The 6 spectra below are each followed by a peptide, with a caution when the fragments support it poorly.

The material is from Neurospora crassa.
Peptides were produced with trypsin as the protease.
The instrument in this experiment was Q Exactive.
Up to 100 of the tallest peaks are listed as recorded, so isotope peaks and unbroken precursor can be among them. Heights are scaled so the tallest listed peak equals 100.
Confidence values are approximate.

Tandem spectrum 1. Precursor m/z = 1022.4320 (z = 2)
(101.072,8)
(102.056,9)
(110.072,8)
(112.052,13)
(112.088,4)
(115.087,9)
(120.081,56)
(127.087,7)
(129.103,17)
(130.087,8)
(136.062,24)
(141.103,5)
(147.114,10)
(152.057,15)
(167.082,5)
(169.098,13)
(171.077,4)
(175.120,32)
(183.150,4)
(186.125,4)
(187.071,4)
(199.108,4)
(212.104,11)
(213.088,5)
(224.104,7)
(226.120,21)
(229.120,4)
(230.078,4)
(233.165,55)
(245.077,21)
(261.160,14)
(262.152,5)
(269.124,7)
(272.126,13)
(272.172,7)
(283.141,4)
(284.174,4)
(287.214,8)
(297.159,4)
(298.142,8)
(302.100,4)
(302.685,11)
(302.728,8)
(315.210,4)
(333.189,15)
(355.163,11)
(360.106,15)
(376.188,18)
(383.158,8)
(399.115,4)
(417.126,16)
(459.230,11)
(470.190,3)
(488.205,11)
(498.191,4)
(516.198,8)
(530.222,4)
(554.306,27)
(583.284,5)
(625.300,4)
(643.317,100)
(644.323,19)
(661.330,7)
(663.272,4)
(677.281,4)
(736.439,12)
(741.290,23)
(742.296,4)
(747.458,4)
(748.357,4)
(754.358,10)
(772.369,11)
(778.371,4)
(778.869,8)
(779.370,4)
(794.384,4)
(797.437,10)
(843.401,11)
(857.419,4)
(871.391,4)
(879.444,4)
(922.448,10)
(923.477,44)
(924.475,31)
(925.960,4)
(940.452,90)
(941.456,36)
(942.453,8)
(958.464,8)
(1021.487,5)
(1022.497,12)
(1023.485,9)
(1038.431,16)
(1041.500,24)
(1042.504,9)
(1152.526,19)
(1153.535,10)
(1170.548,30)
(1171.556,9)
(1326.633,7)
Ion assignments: [(175.120, "y1 +R"), (262.152, "y2 +S"), (333.189, "y3 +A"), (741.290, "y7"), (1038.431, "y10 +PAE"), (261.160, "b2 +FI"), (376.188, "b3 +D"), (677.281, "b6 +EDG"), (459.230, "y5-H3PO4"), (643.317, "y7-H3PO4"), (772.369, "y8-H3PO4"), (843.401, "y9-H3PO4"), (940.452, "y10-H3PO4"), (1041.500, "y11-H3PO4"), (1170.548, "y12-H3PO4"), (1326.633, "y14-H3PO4"), (233.165, "a2"), (141.103, "PA-CO internal"), (169.098, "PA internal"), (199.108, "TP internal"), (229.120, "ID internal"), (245.077, "DE internal"), (272.126, "DGV internal"), (298.142, "PAE internal"), (302.100, "EDG internal"), (360.106, "DED internal"), (417.126, "DEDG internal"), (102.056, "Imm-E"), (112.088, "Imm-R-NH3"), (120.081, "Imm-F"), (644.323, "y7-H3PO4 M+1"), (742.296, "y7 M+1"), (941.456, "y10-H3PO4 M+1"), (942.453, "y10-H3PO4 M+2"), (1042.504, "y11-H3PO4 M+1"), (1171.556, "y12-H3PO4 M+1")]
Suggested sequence: FIDEDGVETPAEPSGS[Phospho]ASR, 85%; alternatively FIDEDGVETPAEPS[Phospho]GSASR, 15%
The fragments leave the site open.
Precursor error: +1.2 ppm | Source protein: PHD finger domain-containing protein (NCU00045, Q7RWS7)

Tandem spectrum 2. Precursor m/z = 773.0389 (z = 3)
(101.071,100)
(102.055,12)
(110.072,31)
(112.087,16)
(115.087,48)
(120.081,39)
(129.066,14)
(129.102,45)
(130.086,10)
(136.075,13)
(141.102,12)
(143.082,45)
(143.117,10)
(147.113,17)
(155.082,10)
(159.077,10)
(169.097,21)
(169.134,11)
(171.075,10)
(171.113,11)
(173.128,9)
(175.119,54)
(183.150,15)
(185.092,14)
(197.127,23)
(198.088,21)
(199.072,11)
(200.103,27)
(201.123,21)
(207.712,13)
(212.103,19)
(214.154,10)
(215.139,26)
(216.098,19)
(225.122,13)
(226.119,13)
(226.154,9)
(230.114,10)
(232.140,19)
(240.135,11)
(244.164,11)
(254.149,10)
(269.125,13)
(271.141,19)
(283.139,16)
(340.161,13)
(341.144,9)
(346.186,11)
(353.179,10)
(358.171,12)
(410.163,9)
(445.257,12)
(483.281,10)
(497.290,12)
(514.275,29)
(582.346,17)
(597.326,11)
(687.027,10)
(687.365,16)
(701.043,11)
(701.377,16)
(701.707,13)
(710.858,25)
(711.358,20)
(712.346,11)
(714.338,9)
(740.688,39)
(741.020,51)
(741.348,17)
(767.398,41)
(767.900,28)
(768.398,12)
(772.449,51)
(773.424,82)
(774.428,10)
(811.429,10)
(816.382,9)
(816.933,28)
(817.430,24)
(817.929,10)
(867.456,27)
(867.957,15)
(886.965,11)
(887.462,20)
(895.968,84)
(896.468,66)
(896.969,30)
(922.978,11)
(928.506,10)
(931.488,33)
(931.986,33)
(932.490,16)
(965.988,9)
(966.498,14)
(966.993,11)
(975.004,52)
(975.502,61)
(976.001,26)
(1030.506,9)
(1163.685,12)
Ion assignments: [(175.119, "y1 +R"), (232.140, "y2 +G"), (346.186, "y3 +N"), (445.257, "y4 +V"), (816.382, "y14(2+)"), (143.082, "b2 +AA"), (271.141, "b3 +Q"), (358.171, "b4 +S"), (514.275, "y5-H3PO4"), (710.858, "y13-H3PO4(2+)"), (767.398, "y14-H3PO4(2+)"), (816.933, "y15-H3PO4(2+)"), (867.456, "y16-H3PO4(2+)"), (895.968, "y17-H3PO4(2+)"), (931.488, "y18-H3PO4(2+)"), (975.004, "y19-H3PO4(2+)"), (340.161, "b4-H2O"), (341.144, "b4-NH3"), (115.087, "a2"), (198.088, "SAG-H2O internal"), (212.103, "AGT-H2O internal"), (216.098, "SAG internal"), (230.114, "AGT internal"), (101.071, "Imm-Q"), (110.072, "Imm-H"), (112.087, "Imm-R-NH3"), (711.358, "y13-H3PO4(2+) M+1"), (767.900, "y14-H3PO4(2+) M+1"), (768.398, "y14-H3PO4(2+) M+2"), (817.430, "y15-H3PO4(2+) M+1"), (817.929, "y15-H3PO4(2+) M+2"), (867.957, "y16-H3PO4(2+) M+1"), (896.468, "y17-H3PO4(2+) M+1"), (896.969, "y17-H3PO4(2+) M+2"), (931.986, "y18-H3PO4(2+) M+1"), (932.490, "y18-H3PO4(2+) M+2"), (975.502, "y19-H3PO4(2+) M+1"), (976.001, "y19-H3PO4(2+) M+2")]
Suggested sequence: AAQSAGTVLSNSPIRHDS[Phospho]VNGR, 80%; alternatively AAQSAGTVLS[Phospho]NSPIRHDSVNGR, 10%; alternatively AAQSAGTVLSNS[Phospho]PIRHDSVNGR, 5%
The fragments leave the site open.
Source protein: Uncharacterized protein (NCU01729, V5IN99)

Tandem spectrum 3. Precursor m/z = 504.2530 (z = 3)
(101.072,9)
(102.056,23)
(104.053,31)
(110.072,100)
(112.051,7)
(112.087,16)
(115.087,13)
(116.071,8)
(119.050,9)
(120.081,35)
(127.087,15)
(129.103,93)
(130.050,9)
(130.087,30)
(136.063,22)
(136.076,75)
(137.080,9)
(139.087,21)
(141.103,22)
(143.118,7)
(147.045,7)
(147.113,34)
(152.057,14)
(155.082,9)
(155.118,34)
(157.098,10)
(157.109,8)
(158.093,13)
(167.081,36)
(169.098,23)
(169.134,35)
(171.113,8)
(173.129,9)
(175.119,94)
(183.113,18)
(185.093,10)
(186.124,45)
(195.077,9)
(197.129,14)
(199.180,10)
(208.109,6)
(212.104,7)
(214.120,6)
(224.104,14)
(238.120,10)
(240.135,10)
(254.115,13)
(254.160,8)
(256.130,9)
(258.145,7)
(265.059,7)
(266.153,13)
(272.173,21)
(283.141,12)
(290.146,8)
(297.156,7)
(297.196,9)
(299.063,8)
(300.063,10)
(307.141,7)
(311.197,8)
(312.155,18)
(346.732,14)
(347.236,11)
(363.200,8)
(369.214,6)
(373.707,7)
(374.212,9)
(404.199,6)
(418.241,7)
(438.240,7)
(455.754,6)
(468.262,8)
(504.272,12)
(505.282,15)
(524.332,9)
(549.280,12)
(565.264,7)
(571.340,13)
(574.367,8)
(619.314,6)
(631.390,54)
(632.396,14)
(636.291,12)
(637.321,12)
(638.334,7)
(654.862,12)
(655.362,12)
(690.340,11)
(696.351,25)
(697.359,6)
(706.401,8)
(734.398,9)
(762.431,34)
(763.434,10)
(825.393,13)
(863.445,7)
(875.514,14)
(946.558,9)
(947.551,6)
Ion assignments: [(175.119, "y1 +R"), (574.367, "y5"), (631.390, "y6 +G"), (762.431, "y7 +M"), (875.514, "y8 +L"), (946.558, "y9 +A"), (214.120, "b2 +NV"), (157.109, "y1-H2O"), (158.093, "y1-NH3"), (690.340, "y13-NH3(2+)"), (283.141, "b3-H3PO4"), (186.124, "a2"), (238.120, "PSA-H2O internal"), (256.130, "PSA internal"), (369.214, "PSAL internal"), (104.053, "Imm-M"), (112.087, "Imm-R-NH3"), (632.396, "y6 M+1"), (763.434, "y7 M+1")]
Suggested sequence: NVS[Phospho]PSALMGGTIKR, 98%
Precursor error: -0.2 ppm | Source protein: Cytokinesis inhibitor byr4 (NCU01584, V5IR46)

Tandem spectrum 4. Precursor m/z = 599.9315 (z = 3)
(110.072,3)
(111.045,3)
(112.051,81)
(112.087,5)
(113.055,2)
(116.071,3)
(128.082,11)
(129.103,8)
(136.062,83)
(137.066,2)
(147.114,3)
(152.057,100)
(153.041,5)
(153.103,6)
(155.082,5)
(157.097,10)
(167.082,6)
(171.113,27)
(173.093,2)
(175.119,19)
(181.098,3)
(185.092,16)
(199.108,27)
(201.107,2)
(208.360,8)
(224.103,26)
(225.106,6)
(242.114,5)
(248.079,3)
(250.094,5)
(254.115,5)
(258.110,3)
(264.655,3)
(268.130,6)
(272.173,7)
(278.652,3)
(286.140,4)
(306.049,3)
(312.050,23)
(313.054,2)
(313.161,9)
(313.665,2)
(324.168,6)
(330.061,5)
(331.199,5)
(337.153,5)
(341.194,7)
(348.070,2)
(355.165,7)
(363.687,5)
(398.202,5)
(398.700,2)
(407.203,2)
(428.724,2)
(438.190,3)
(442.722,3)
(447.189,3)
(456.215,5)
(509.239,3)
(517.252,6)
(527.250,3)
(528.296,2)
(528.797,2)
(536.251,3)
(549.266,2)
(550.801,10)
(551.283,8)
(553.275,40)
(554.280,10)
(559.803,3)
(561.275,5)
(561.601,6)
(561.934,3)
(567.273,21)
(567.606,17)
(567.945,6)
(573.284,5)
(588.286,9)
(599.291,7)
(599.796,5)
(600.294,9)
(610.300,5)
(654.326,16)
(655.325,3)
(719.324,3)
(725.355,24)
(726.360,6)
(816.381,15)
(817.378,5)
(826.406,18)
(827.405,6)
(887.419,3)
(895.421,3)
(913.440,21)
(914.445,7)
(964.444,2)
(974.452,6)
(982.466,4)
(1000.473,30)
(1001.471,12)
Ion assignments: [(175.119, "y1 +R"), (517.252, "y5"), (588.286, "y6 +A"), (719.324, "y7 +M"), (816.381, "y8 +P"), (887.419, "y9 +A"), (974.452, "y10 +S"), (278.652, "b4(2+)"), (313.161, "b5-H3PO4(2+)"), (363.687, "b6-H3PO4(2+)"), (407.203, "b7-H3PO4(2+)"), (447.189, "b7-H2O(2+)"), (442.722, "b8-H3PO4(2+)"), (567.273, "p-H3PO4(3+)"), (112.087, "Imm-R-NH3"), (313.665, "b5-H3PO4(2+) M+1"), (567.606, "p-H3PO4(3+) M+1"), (567.945, "p-H3PO4(3+) M+2"), (817.378, "y8 M+1")]
Suggested sequence: NRRES[Phospho]TSAPMAGGNNR, 75%; alternatively NRREST[Phospho]SAPMAGGNNR, 10%
The fragments leave the site open.
Source protein: C2H2 transcription factor (NCU09496, Q7S009)

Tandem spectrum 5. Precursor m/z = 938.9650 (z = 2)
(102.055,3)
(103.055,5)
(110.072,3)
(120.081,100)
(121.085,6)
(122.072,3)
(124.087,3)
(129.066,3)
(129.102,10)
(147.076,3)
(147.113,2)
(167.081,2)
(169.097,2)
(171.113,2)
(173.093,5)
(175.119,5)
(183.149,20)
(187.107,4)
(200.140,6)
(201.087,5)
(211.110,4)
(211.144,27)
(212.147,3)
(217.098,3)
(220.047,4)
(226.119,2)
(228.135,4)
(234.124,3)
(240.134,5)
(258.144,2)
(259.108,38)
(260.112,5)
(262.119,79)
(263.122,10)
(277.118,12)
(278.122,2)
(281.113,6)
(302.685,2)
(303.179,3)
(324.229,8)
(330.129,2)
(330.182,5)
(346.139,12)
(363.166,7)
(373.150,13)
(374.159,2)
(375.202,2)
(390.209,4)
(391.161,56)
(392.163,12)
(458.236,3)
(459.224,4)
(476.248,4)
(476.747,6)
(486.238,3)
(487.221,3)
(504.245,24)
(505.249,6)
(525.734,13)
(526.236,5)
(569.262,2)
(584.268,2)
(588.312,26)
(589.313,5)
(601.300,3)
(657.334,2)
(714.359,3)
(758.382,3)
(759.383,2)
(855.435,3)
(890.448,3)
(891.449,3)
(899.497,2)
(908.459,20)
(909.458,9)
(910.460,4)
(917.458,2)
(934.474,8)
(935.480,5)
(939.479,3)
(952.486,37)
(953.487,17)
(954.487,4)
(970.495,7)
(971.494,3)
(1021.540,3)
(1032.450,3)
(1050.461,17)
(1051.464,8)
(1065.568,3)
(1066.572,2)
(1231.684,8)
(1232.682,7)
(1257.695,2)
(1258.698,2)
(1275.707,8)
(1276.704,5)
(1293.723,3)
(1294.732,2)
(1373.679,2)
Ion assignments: [(175.119, "y1 +R"), (303.179, "y2 +Q"), (390.209, "y3 +S"), (588.312, "y5 +PT"), (1050.461, "y9"), (525.734, "y9(2+)"), (1373.679, "y12 +PIL"), (277.118, "b2 +[Acetyl]-SF"), (391.161, "b3 +N"), (504.245, "b4 +L"), (601.300, "b5 +P"), (657.334, "y6-H3PO4"), (758.382, "y7-H3PO4"), (855.435, "y8-H3PO4"), (952.486, "y9-H3PO4"), (1032.450, "y9-H2O"), (476.747, "y9-H3PO4(2+)"), (1065.568, "y10-H3PO4"), (1275.707, "y12-H3PO4"), (259.108, "b2-H2O"), (373.150, "b3-H2O"), (486.238, "b4-H2O"), (487.221, "b4-NH3"), (584.268, "b5-NH3"), (102.055, "a1"), (363.166, "a3"), (476.248, "a4"), (183.149, "LP-CO internal"), (200.140, "NL-CO internal"), (211.144, "LP internal"), (228.135, "NL internal"), (234.124, "FN-CO internal"), (262.119, "FN internal"), (324.229, "LPI internal"), (375.202, "FNL internal"), (120.081, "Imm-F"), (121.085, "Imm-F M+1"), (212.147, "LP internal M+1"), (260.112, "b2-H2O M+1"), (263.122, "FN internal M+1"), (278.122, "b2 M+1"), (392.163, "b3 M+1"), (505.249, "b4 M+1"), (526.236, "y9(2+) M+1"), (589.313, "y5 M+1"), (759.383, "y7-H3PO4 M+1"), (953.487, "y9-H3PO4 M+1"), (954.487, "y9-H3PO4 M+2"), (1051.464, "y9 M+1"), (1066.572, "y10-H3PO4 M+1"), (1276.704, "y12-H3PO4 M+1")]
Suggested sequence: [Acetyl]-SFNLPILPPTS[Phospho]PTSQR, 95%
Precursor error: +1.2 ppm | Source protein: Actin-like ATPase domain-containing protein (NCU01499, Q1K5L1)

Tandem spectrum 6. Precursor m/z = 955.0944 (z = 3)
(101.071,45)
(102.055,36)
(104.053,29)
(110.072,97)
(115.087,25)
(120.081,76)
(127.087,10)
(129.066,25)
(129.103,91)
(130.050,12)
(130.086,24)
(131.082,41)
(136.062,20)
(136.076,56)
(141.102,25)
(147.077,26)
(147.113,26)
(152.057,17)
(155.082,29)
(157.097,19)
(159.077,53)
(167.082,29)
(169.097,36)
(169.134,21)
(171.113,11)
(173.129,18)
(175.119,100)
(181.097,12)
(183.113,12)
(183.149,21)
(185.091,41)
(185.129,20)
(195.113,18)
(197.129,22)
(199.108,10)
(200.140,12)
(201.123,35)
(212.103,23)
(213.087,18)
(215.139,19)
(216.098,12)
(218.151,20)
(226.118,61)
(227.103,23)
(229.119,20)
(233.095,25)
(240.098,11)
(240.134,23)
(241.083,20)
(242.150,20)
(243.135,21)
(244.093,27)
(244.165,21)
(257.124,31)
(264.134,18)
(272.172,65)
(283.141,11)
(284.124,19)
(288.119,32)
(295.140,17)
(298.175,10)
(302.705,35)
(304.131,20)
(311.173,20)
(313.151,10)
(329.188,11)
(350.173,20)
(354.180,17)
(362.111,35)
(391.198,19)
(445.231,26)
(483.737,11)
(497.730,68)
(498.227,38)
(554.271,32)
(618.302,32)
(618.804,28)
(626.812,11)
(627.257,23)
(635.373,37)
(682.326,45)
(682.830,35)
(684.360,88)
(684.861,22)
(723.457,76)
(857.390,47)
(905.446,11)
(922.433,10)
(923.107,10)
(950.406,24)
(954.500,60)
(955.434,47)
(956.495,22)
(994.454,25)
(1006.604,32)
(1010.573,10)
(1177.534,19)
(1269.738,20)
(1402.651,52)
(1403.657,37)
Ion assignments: [(175.119, "y1 +R"), (391.198, "y3 +SE"), (950.406, "y8"), (1177.534, "y10 +QV"), (1402.651, "y12 +PQ"), (857.390, "b9-H3PO4"), (994.454, "b10-H3PO4"), (497.730, "b10-H3PO4(2+)"), (554.271, "b11-H3PO4(2+)"), (618.302, "b12-H3PO4(2+)"), (682.326, "b13-H3PO4(2+)"), (922.433, "p-H3PO4(3+)"), (354.180, "QQP internal"), (101.071, "Imm-Q"), (102.055, "Imm-E"), (104.053, "Imm-M"), (110.072, "Imm-H"), (498.227, "b10-H3PO4(2+) M+1"), (618.804, "b12-H3PO4(2+) M+1"), (682.830, "b13-H3PO4(2+) M+1"), (1403.657, "y12 M+1")]
Suggested sequence: S[Phospho]RGPSTASMHIQQPQQVAEEETSER, 80%